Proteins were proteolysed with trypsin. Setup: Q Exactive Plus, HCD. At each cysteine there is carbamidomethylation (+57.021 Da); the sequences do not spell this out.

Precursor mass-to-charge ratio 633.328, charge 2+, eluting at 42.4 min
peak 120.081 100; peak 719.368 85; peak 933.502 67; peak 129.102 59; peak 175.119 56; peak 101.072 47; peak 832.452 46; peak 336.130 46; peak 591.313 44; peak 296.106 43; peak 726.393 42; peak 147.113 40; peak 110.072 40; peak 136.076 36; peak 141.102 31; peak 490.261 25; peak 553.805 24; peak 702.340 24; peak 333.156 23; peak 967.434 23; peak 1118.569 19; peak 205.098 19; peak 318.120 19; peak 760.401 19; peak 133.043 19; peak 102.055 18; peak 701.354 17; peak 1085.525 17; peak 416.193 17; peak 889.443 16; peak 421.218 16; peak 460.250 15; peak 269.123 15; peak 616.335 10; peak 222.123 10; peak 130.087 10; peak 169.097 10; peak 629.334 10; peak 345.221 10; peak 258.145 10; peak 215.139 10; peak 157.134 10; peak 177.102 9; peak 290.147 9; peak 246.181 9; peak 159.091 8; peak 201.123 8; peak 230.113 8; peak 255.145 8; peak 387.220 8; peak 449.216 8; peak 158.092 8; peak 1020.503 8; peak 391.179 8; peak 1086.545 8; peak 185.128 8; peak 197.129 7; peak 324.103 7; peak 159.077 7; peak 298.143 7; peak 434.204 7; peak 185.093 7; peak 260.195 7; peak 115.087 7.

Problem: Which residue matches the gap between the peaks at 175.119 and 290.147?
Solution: With a residue mass of 115.027, aspartate (D) matches the gap of 115.028.

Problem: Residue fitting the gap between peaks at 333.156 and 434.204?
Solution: Taking the difference yields 101.048, in agreement with threonine (T), residue mass 101.048.

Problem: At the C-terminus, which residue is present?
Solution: R = arginine.

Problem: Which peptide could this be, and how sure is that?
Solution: {"FGQTIQTTVDR": "firm, 99%"}

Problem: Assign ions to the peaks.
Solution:
y1 175.119
y2 290.147
y4 490.261
y5 591.313
y6 719.368
y7 832.452
y8 933.502
b2 205.098
b3 333.156
b4 434.204
y1-17 158.092
y6-18 701.354
y6-17 702.340
b4-18 416.193
a2 177.102
TI-18 internal 197.129
TV internal 201.123
TI internal 215.139
QT internal 230.113
immonium Q 101.072
immonium F 120.081

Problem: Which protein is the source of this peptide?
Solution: Laminin subunit alpha-3 (LAMA3, Q16787), residues 2622 to 2632.